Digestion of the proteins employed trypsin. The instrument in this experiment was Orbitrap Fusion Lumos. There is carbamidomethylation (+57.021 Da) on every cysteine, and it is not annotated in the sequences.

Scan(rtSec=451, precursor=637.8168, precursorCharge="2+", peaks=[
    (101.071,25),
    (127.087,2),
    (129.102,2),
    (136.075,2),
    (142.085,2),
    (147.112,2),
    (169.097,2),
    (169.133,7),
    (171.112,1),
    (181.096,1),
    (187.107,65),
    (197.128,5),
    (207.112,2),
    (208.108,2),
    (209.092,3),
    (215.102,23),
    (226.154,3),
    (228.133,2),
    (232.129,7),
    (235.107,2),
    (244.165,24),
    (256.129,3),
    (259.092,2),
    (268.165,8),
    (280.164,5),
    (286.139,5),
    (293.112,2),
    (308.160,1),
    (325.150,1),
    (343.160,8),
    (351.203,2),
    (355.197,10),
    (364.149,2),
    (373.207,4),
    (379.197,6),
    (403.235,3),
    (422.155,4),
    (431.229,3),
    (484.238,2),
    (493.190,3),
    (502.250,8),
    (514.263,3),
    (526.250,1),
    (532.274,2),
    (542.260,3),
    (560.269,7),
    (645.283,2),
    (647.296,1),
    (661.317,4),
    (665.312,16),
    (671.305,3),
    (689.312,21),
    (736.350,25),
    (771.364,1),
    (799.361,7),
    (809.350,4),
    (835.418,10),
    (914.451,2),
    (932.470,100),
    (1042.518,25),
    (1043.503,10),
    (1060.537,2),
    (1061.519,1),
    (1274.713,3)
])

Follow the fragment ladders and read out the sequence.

The neutral mass calculated from the precursor m/z 637.8168 and charge 2+ is 1273.619 Da.

y series, C-terminal residue first, counted from water plus a proton (19.018):
y1 147.112: +128.094 = K
y2 244.165: +97.053 = P
y3 373.207: +129.042 = E
y4 502.250: +129.043 = E
y5 665.312: +163.062 = Y
y6 736.350: +71.038 = A
y7 835.418: +99.068 = V
y8 932.470: +97.052 = P
y9 1060.537: +128.067 = Q
Remaining mass between the last y ion and MH+: 214.09 = perhaps D + V (order unknown)

Starting from a proton (1.007), the b series reads from the N-terminus:
b2 215.102: +214.095 = perhaps D + V (order unknown)
b3 343.160: +128.058 = Q

So far the sequence reads <214.095>QPVAYEEPK, with masses in place of the unread parts.

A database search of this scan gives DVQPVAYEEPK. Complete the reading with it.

- DV: calculated 214.095, observed 214.095
The peptide's calculated mass is 1273.619 Da.

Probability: 0.99
Assignments:
147.112 → y1
244.165 → y2
373.207 → y3
502.250 → y4
665.312 → y5
736.350 → y6
835.418 → y7
932.470 → y8
1060.537 → y9
215.102 → b2
343.160 → b3
129.102 → y1-H2O
226.154 → y2-H2O
355.197 → y3-H2O
484.238 → y4-H2O
647.296 → y5-H2O
914.451 → y8-H2O
1042.518 → y9-H2O
1043.503 → y9-NH3
325.150 → b3-H2O
187.107 → a2
169.133 → int(PV-CO)
171.112 → int(VA)
197.128 → int(PV)
207.112 → int(AY-CO)
228.133 → int(VQ)
235.107 → int(AY)
259.092 → int(EE)
268.165 → int(PVA)
293.112 → int(YE)
364.149 → int(AYE)
422.155 → int(YEE)
431.229 → int(PVAY)
493.190 → int(AYEE)
560.269 → int(PVAYE)
689.312 → int(PVAYEE)
101.071 → immonium Q
136.075 → immonium Y